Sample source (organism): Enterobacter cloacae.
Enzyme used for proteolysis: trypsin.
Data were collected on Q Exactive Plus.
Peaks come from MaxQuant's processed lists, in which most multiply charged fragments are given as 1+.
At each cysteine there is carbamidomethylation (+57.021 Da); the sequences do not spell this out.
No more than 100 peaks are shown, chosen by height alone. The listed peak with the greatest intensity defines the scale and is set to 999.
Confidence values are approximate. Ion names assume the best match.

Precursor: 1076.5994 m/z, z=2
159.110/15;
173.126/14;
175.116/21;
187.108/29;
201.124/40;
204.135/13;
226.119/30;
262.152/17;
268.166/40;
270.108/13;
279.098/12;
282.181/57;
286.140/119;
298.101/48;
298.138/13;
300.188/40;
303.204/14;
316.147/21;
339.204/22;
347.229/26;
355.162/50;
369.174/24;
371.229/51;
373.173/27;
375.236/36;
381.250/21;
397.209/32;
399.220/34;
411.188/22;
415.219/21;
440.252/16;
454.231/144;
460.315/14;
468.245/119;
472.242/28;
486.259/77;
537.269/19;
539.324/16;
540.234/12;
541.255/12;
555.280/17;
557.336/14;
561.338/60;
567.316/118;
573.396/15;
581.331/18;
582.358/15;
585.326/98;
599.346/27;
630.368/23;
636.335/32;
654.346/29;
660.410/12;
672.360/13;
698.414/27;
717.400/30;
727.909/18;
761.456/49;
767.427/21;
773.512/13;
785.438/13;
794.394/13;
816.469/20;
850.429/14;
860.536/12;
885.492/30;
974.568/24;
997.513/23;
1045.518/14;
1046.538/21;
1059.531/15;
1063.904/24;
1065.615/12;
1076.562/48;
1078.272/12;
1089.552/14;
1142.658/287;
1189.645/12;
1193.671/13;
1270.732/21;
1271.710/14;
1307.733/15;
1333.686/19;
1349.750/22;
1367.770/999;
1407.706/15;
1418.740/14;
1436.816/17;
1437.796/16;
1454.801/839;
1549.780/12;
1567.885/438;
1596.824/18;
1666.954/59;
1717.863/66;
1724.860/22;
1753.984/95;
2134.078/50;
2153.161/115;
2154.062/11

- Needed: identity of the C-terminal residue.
  It is arginine (R).

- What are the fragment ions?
  y13 1367.770
y14 1454.801
y15 1567.885
y11 1142.658
b3 286.140
b5-H2O 468.245
b6-H2O 567.316
b6 585.326
y17 1753.984
b5 486.259
y5 561.338
y16 1666.954
a4 371.229
y7 761.456
IS internal 201.124
y3 375.236
b4 399.220
PQ internal 226.119
SV internal 187.108
b7 698.414
y9 974.568
y13-H2O 1349.750
b8-H2O 767.427
y12 1270.732
y1 175.116
DISV internal 415.219
y14 2+ 727.909
y2 262.152
b8 785.438
y6 660.410

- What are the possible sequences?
  VADISVISPQPANVTVSVLSR, probability 99%

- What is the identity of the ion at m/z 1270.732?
  The ion at m/z 1270.732 is y12, corresponding to the last 12 residues (QPANVTVSVLSR), charge 1+.

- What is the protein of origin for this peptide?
  Baseplate J family protein (SAMEA2273318_03303, A0A157FVC0), residues 155 to 175; it is shared, with other genes numbering 4.